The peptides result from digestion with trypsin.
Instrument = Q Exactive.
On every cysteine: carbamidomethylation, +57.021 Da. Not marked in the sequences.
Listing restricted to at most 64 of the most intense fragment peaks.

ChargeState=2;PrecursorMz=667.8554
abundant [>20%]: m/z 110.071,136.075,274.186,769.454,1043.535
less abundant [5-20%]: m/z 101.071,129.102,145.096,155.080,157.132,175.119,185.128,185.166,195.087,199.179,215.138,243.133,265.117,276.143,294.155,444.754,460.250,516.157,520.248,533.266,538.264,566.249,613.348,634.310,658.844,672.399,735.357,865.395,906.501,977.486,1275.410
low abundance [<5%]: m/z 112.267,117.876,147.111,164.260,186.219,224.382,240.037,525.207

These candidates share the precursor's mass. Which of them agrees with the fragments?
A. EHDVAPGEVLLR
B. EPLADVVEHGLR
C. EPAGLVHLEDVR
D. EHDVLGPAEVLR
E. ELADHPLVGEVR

ELADHPLVGEVR, listed as E.

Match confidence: 99%
Peak labels: 110.071 = imm(H); 157.132 = int LA-CO; 175.119 = y1; 185.128 = int LA; 215.138 = a2; 243.133 = b2; 274.186 = y2; 444.754 = y8-H2O^2; 460.250 = y4; 566.249 = b5; 658.844 = prec-H2O^2; 672.399 = y6; 769.454 = y7; 906.501 = y8